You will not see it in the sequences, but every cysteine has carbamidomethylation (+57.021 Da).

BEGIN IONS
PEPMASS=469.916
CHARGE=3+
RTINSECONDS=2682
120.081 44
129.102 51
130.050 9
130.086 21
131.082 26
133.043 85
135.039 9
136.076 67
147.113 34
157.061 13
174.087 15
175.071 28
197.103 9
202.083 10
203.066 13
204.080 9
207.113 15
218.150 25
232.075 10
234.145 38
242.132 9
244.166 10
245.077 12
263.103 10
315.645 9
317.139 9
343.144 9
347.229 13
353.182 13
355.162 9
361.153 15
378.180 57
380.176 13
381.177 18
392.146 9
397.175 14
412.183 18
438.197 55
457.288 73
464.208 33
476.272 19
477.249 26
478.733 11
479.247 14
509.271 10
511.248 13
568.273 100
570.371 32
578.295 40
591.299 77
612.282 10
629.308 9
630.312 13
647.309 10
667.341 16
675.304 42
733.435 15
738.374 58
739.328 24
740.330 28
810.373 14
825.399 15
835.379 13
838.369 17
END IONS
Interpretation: CRFPNYIGRPK (0.99)
Molecular formula: C63H98N20O15S
Intensity explained: 35%
Cleavages seen: 7 of 10
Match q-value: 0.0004
Protein match: Beta-centractin (LOC113492327, A0A7E5VBD2)
Protein positions: 33-43
Residues the ladder does not order: C1-R2, P4-N5, G8-R9
Peak labels: 133.043 (a1+); 457.288 (y4+); 136.076 (imm Y); 129.102 (y1-H2O+); 120.081 (imm F); 675.304 (b5+); 147.113 (y1+); 464.208 (b3+); 570.371 (y5+); 130.086 (y1-NH3+); 838.369 (b6+); 733.435 (y6+); 810.373 (a6+); 647.309 (a5+); 244.166 (y2+); 317.139 (b2+)

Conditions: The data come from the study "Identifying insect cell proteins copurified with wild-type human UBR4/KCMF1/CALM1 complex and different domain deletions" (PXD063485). Sample species: Trichoplusia ni. The peptides come from proteins digested with trypsin. Instrument used: Orbitrap Exploris 480. Fragmentation used: HCD.